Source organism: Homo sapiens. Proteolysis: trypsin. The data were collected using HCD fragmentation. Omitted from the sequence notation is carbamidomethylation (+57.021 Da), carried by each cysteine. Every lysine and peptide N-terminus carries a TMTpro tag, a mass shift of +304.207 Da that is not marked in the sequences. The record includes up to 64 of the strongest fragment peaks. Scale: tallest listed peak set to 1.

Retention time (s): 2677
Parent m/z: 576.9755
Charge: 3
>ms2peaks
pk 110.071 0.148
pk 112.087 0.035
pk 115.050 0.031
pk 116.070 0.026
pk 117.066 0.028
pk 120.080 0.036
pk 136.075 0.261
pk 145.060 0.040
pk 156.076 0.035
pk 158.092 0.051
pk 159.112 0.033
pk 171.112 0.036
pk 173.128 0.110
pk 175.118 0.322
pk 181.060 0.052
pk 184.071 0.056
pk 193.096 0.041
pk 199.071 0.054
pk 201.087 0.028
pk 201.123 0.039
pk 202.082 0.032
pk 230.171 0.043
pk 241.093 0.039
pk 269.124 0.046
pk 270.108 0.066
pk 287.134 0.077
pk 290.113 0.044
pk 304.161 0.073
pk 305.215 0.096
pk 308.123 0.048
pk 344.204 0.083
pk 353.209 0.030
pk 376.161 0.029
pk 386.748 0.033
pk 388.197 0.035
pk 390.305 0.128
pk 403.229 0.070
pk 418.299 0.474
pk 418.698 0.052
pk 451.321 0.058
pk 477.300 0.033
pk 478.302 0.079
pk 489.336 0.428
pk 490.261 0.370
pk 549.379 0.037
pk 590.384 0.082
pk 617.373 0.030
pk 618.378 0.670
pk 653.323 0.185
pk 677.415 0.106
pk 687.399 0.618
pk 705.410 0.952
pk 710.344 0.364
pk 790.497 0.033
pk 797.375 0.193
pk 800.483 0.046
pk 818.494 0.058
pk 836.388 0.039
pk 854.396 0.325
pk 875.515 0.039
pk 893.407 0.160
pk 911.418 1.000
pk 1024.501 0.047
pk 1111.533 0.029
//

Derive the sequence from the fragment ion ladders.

The precursor at m/z 576.9755 with charge 3+ has a neutral mass of 1727.905 Da.

The y series is read from the C-terminus and starts from water plus a proton (19.018):
y1 175.118: +156.100 = R
y2 304.161: +129.043 = E
y3 403.229: +99.068 = V
y4 490.261: +87.032 = S
y5 653.323: +163.062 = Y
y6 710.344: +57.021 = G
y7 797.375: +87.031 = S
y8 854.396: +57.021 = G
y9 911.418: +57.022 = G
y10 1024.501: +113.083 = L/I
y11 1111.533: +87.032 = S
From the final y ion to the whole peptide (MH+): 617.38 = an unread stretch

b ions: N-terminus first, starting mass one proton (1.007):
b1 418.299: +417.292 = L/I with the terminal +304.21
b2 489.336: +71.037 = A
b3 618.378: +129.042 = E
b4 705.410: +87.032 = S
b5 818.494: +113.084 = L/I
b6 875.515: +57.021 = G

Assigned peptide IAESLGGSGYSVER, theoretical mass 1727.901 Da. Telling L from I takes more than these masses.

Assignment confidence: 99%
Interpreted peaks:
* 112.087 = Imm-R-NH3
* 115.050 = internal GG
* 117.066 = internal GS-CO
* 136.075 = Imm-Y
* 145.060 = internal GS
* 158.092 = y1-NH3
* 171.112 = internal LG
* 173.128 = internal SL-CO
* 175.118 = y1
* 184.071 = internal GGS-H2O
* 201.087 = internal AE
* 201.123 = internal SL
* 202.082 = internal GGS
* 287.134 = y2-NH3
* 290.113 = internal SGY-H2O
* 304.161 = y2
* 305.215 = tag ion
* 308.123 = internal SGY
* 390.305 = a1
* 403.229 = y3
* 418.299 = b1
* 418.698 = y8-H2O++
* 489.336 = b2
* 490.261 = y4
* 590.384 = a3
* 618.378 = b3
* 653.323 = y5
* 677.415 = a4
* 687.399 = b4-H2O
* 705.410 = b4
* 710.344 = y6
* 790.497 = a5
* 797.375 = y7
* 800.483 = b5-H2O
* 818.494 = b5
* 836.388 = y8-H2O
* 854.396 = y8
* 875.515 = b6
* 893.407 = y9-H2O
* 911.418 = y9
* 1024.501 = y10
* 1111.533 = y11